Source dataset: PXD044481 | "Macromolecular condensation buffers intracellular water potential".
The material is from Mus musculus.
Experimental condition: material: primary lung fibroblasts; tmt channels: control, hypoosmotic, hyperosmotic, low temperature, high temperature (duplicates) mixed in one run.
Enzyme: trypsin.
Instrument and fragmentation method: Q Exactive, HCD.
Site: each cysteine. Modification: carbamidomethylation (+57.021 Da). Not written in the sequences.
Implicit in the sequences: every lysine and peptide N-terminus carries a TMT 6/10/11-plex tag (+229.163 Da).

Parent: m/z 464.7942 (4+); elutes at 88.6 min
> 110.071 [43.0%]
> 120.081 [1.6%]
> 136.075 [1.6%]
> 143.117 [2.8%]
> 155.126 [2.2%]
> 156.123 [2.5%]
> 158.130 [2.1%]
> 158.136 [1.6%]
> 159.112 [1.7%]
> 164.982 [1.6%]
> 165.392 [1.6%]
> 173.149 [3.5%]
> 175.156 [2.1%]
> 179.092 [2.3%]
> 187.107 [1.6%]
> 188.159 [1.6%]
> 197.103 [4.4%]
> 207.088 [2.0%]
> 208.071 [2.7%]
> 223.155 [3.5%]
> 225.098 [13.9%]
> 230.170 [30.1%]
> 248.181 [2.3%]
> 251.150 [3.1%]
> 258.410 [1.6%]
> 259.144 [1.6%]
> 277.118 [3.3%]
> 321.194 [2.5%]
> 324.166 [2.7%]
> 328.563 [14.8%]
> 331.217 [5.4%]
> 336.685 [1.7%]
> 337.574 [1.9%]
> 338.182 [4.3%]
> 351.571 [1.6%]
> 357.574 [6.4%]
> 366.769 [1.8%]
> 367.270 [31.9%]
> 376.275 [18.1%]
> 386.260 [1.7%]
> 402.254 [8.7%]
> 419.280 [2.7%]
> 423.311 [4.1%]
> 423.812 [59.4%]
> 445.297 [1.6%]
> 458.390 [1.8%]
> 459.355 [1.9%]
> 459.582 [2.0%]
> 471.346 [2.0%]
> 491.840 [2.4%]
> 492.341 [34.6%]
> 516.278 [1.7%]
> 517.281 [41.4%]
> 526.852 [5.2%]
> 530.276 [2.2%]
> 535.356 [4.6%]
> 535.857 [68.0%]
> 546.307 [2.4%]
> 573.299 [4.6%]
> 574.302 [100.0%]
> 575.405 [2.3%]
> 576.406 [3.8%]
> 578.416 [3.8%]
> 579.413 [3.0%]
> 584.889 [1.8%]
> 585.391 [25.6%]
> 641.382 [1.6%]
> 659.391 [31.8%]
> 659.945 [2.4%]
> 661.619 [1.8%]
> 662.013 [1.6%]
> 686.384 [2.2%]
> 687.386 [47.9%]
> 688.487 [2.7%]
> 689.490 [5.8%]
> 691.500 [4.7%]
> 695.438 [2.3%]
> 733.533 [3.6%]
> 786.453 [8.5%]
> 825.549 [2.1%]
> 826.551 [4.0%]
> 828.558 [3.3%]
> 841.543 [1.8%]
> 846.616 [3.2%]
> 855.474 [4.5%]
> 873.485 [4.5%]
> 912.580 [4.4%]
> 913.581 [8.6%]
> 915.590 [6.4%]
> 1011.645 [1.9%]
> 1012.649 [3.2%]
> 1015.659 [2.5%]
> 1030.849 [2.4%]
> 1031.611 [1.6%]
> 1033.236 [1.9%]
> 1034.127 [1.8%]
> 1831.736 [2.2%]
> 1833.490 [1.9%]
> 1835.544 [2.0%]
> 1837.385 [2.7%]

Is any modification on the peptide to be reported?
No reportable modification.

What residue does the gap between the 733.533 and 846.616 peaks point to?
Gap 113.083: leucine or isoleucine (L/I), residue mass 113.084.

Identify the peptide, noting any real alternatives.
TADGIVSHLKK (99%)

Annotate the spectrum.
* 110.071 = immonium H
* 159.112 = VS-CO internal
* 187.107 = VS internal
* 197.103 = SH-CO internal
* 207.088 = SH-H2O internal
* 223.155 = HL-CO internal
* 225.098 = SH internal
* 230.170 = whole tag
* 251.150 = HL internal
* 324.166 = VSH internal
* 328.563 = y4+++
* 331.217 = b1
* 338.182 = SHL internal
* 357.574 = y5+++
* 367.270 = y2++
* 376.275 = y1
* 402.254 = b2
* 423.812 = y3++
* 471.346 = LK internal
* 492.341 = y4++
* 517.281 = b3
* 526.852 = y5-H2O++
* 535.857 = y5++
* 546.307 = a4
* 574.302 = b4
* 585.391 = y6++
* 659.391 = a5
* 687.386 = b5
* 695.438 = SHLK internal
* 733.533 = y2
* 786.453 = b6
* 846.616 = y3
* 855.474 = b7-H2O
* 873.485 = b7

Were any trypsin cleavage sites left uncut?
1, after K10.

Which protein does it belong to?
Protein disulfide-isomerase A3 (Pdia3, P27773), residues 120 to 130.